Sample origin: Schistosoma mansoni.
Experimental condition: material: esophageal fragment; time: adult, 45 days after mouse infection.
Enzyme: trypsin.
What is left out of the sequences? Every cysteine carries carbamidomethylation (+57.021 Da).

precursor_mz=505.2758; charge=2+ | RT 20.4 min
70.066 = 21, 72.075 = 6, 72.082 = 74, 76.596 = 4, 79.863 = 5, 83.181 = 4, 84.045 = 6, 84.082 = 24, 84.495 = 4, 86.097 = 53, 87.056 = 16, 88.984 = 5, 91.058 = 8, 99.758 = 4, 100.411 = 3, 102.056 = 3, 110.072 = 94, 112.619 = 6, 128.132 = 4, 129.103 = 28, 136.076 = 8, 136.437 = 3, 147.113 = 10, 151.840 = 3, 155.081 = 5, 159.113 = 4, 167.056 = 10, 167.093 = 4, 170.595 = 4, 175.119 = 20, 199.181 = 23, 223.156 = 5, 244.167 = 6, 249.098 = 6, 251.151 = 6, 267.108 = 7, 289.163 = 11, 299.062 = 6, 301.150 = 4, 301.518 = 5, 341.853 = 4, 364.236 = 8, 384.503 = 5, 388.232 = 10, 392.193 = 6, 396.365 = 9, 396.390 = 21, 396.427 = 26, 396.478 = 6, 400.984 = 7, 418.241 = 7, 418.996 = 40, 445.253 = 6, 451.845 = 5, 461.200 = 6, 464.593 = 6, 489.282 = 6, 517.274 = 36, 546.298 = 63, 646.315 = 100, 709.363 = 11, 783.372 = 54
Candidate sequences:
#1 LIHEENVR - 0.99
Modifications: none
Molecular formula: C43H72N14O14
Precursor error: +1.8 ppm
Cleavages seen: 5 of 7
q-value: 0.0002
Protein: Transmembrane protein 208 (A0A3Q0KQL0)
Position in protein: 17-24
Species: Schistosoma mansoni
Order not shown by the fragments: N6-V7
Fragment matches:
  175.12 y1
  388.23 y3
  517.27 y4
  646.32 y5
  783.37 y6
  392.19 y6²⁺
  364.24 b3
  199.18 a2
  223.16 internal IH-CO
  249.10 internal HE-H2O
  251.15 internal IH
  267.11 internal HE
  72.08 imm(V)
  84.05 imm(E-H2O)
  86.10 imm(L/I)
  87.06 imm(N)
  102.06 imm(E)
  110.07 imm(H)